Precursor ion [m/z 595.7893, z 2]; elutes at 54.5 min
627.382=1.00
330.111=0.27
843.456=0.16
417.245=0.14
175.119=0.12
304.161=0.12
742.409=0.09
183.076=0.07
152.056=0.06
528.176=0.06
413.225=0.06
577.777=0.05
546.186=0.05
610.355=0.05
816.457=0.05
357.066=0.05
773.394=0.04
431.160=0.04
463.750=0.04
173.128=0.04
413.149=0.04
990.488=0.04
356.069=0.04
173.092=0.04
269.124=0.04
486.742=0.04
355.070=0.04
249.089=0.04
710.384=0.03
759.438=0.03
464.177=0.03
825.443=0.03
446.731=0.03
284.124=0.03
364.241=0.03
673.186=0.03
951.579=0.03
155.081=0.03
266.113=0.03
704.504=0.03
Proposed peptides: {"EAM[Oxidation]TDPLLER": "confident, 99%"}
Modified residues: oxidation on M3; Formula: C49H83N13O19S; Theoretical neutral mass: 1189.5649 Da; Bonds covered: 7 of 9; Protein match: RNA helicase (CHLRE_03g182950v5, A0A2K3DXU4); Position in protein: 153-162; Observed mass: 1189.564 Da; Order not fixed by the main ion series: E1-A2, P6-L7
Annotation:
627.382: y5+
330.111: b3-H2O+
843.456: y7+
417.245: y3+
175.119: y1+
304.161: y2+
742.409: y6+
183.076: b2-H2O+
413.225: y7-H2O++
546.186: b5-H2O+
610.355: y5-NH3+
431.160: b4-H2O+
990.488: y8+
173.092: a2+
486.742: y8-H2O++
249.089: internal M[Oxidation]T
825.443: y7-H2O+
284.124: b3-CH4SO+

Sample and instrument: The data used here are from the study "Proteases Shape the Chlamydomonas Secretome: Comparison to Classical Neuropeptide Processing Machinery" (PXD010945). Species: Chlamydomonas reinhardtii. Soluble secretome of mating Chlamydomonas reinhardtii gametes (plus and minus mixed) was analysed to find proteases and cleaved extracellular matrix proteins such as pherophorins. Proteins were fractionated by SDS-PAGE gel slices and identified by LC-MS/MS. Runs are replicate secretome preparations without a comparison between conditions. Sample details: material: soluble secretome of mating gametes; extract: SDS-PAGE gel slice, tryptic digest. Digestion: trypsin. What were the spectra measured on? Orbitrap Fusion.